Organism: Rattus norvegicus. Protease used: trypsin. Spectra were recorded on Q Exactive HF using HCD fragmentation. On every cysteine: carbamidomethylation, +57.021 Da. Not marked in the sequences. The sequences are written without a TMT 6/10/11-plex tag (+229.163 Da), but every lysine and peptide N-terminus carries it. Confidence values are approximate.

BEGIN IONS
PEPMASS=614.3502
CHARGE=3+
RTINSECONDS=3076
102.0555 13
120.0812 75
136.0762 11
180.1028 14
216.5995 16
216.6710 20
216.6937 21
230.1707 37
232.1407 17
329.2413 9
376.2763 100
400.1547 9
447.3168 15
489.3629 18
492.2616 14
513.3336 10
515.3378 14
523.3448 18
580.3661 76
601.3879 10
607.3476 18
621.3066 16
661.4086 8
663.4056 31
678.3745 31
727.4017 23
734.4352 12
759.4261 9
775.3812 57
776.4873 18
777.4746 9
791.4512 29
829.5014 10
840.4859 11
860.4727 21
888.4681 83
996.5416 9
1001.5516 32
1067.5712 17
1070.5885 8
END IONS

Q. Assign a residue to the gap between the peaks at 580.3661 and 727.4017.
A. With a residue mass of 147.0354, methionine (M) with oxidation matches the gap of 147.0356.

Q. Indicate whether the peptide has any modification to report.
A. Reportable modification: yes; oxidation on M9.

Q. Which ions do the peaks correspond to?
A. 102.0555: imm E | 120.0812: imm F | 230.1707: cleaved tag | 376.2763: y1 | 492.2616: b2 | 523.3448: y2 | 580.3661: y3 | 621.3066: b3 | 663.4056: y4-64 | 727.4017: y4 | 775.3812: b5 | 776.4873: y5-64 | 840.4859: y5 | 860.4727: a6 | 888.4681: b6 | 1001.5516: b7

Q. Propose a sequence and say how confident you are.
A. FDEPGLILM(ox)GFK - very high